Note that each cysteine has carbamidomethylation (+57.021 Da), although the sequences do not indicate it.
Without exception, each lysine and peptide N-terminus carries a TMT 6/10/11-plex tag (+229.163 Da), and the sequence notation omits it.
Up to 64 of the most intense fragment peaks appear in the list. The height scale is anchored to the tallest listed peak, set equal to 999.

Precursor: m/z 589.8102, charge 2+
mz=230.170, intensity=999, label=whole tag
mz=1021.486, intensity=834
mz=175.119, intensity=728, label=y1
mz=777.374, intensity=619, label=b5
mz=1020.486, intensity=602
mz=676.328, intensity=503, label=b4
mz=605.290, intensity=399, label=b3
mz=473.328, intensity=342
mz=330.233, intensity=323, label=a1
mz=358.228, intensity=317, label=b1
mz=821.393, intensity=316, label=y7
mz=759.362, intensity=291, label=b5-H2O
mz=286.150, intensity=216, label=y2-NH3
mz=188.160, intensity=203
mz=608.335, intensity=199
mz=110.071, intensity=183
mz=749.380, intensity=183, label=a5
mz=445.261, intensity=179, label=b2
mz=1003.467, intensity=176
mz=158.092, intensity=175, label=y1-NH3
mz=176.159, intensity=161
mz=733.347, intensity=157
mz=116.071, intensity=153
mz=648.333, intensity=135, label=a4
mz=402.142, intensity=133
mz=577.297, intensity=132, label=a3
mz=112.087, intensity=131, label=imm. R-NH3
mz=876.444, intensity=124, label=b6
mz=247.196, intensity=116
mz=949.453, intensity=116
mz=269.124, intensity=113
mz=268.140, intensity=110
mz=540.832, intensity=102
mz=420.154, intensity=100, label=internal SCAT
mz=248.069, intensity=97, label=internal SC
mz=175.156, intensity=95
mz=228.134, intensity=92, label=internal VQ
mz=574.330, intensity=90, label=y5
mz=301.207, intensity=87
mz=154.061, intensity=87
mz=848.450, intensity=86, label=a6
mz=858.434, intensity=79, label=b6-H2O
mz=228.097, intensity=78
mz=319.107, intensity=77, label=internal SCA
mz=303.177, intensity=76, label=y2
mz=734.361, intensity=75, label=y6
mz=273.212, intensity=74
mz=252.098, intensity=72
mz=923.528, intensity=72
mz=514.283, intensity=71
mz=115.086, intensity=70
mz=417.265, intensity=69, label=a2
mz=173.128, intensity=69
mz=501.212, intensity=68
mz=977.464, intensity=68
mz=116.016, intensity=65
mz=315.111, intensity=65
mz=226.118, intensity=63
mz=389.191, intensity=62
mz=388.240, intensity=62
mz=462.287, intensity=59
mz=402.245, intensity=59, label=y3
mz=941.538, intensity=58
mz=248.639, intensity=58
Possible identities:
* QSCATVQR (very strong, 99%)
Formula: C44[13C]4H84N15[15N]O16S
Calculated monoisotopic mass: 1177.6076 Da
Precursor mass error: -1.5 ppm
Matched intensity: 57%
Cleavages seen: 7 of 7
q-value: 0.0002
From protein: DNA fragmentation factor subunit alpha (DFFA, O00273)
Organism: Homo sapiens
Observed mass: 1177.606 Da
Order not fixed by the main ion series: none

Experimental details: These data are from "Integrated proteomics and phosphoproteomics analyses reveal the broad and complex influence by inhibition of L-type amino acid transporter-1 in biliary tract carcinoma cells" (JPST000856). Species of origin: Homo sapiens. Conditions of this sample: strain: KKU-100; material: biliary tract cancer cells; extract: whole proteome. Proteolytic enzyme: trypsin. Data were collected on Q Exactive.